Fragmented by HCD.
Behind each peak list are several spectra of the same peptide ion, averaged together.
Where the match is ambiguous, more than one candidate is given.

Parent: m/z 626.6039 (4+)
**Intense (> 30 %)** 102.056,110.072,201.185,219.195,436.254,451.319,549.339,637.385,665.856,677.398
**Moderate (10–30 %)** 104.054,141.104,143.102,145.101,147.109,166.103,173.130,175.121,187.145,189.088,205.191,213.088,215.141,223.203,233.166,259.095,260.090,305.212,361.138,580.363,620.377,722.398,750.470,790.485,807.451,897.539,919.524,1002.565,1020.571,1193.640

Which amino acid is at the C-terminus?
It is lysine (K).

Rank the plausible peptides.
[iTRAQ8plex]-MIAGLETITSGDLFIGEK[iTRAQ8plex], probability 0.99

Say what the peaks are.
451.319 y1+
637.385 y3+
677.398 b4+
436.254 b1+
102.056 E immonium
549.339 b2+
790.485 b5+
750.470 y4+
361.138 internal TSGD
620.377 b3+
919.524 b6+
305.212 whole tag
1020.571 b7+
1002.565 b7-H2O+
187.145 internal TI-CO
260.090 internal SGD
104.054 M immonium
215.141 internal TI
580.363 y2+
897.539 y5+
189.088 internal TS

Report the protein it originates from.
Maltose/maltodextrin import ATP-binding protein MalK (malK, P68187), residues 48 to 65.

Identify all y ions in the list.
y1, y2, y3, y4 and y5.